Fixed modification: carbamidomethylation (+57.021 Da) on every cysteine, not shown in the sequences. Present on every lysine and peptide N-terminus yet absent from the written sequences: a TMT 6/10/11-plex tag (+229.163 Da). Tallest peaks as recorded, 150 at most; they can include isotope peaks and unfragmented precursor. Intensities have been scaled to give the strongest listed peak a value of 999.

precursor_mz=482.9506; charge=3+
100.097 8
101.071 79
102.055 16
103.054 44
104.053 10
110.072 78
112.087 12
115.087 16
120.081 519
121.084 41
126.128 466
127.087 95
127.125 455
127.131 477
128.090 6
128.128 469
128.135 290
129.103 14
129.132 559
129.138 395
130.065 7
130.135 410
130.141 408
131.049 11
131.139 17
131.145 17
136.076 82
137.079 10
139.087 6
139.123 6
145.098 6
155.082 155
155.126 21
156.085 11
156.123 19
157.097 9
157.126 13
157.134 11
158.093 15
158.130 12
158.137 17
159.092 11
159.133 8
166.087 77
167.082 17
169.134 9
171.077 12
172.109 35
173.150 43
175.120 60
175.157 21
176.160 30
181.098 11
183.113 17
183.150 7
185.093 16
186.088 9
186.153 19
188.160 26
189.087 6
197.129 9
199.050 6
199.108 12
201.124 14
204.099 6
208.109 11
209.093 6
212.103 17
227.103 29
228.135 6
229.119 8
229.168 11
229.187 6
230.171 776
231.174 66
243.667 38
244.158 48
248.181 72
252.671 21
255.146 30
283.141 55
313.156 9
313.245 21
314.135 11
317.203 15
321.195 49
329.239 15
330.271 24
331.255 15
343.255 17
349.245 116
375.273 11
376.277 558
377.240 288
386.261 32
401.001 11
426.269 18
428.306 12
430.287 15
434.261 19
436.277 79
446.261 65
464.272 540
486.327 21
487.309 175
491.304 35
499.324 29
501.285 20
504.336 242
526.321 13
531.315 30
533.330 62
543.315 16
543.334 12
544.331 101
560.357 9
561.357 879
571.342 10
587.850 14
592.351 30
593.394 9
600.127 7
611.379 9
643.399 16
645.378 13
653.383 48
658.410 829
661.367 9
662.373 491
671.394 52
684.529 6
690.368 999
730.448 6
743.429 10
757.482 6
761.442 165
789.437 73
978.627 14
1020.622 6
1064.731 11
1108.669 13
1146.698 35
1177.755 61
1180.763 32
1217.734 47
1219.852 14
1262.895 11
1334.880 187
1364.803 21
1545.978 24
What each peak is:
y1	376.277
y2	504.336
y2^2	252.671
y3	561.357
y4	658.410
y5	757.482
b1	377.240
b2	464.272
b4	690.368
b5	789.437
y2-18	486.327
y2-17	487.309
y2-17^2	244.158
y3-17	544.331
y4-17^2	321.195
b2-18	446.261
b3-18	543.315
a1	349.245
a2	436.277
a3	533.330
a4	662.373
a5	761.442
int(PG-28)	127.087
int(PG)	155.082
int(SP-28)	157.097
int(GQ-28)	158.093
int(SP-18)	167.082
int(VP-28)	169.134
int(SP)	185.093
int(GQ)	186.088
int(VP)	197.129
int(PE-28)	199.108
int(EV-28)	201.124
int(PE-18)	209.093
int(PE)	227.103
int(EV)	229.119
int(PGQ)	283.141
int(SPE)	314.135
immonium Q	101.071
immonium E	102.055
immonium F	120.081
tag ion	230.171
reporter ion	126.128
reporter ion	127.125
reporter ion	127.131
reporter ion	128.128
reporter ion	128.135
reporter ion	129.132
reporter ion	129.138
reporter ion	130.135
reporter ion	130.141
reporter ion	131.139
reporter ion	131.145
immonium F+i	121.084
int(PG-28)+i	128.090
int(PG)+i	156.085
tag ion+i	231.174
Assignment: FSPEVPGQK [very high, 99%]
Elemental formula: C61[13C]8H109N13[15N]2O18 | Calculated monoisotopic mass: 1445.8284 Da | Matched intensity: 85% | Bonds covered: 7 of 8 | From protein: Microtubule-associated protein 1B (MAP1B, P46821) | Observed mass: 1445.830 Da | Residues whose order the peaks leave open: P3-E4

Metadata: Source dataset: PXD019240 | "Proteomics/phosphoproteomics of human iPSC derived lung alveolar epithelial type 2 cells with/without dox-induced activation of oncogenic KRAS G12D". organism=Homo sapiens. Experimental condition: strain: iPSC line with NKX2-1 GFP and SFTPC tdTomato reporters; material: iPSC-derived alveolar epithelial type 2 cells; genotype: doxycycline-inducible KRAS G12D in AAVS1; extract: whole proteome; tmt mix: doxycycline vs vehicle. Peptides were generated by digestion with trypsin. Run on Q Exactive HF-X. Peaks come from MaxQuant's processed lists, in which most multiply charged fragments are given as 1+.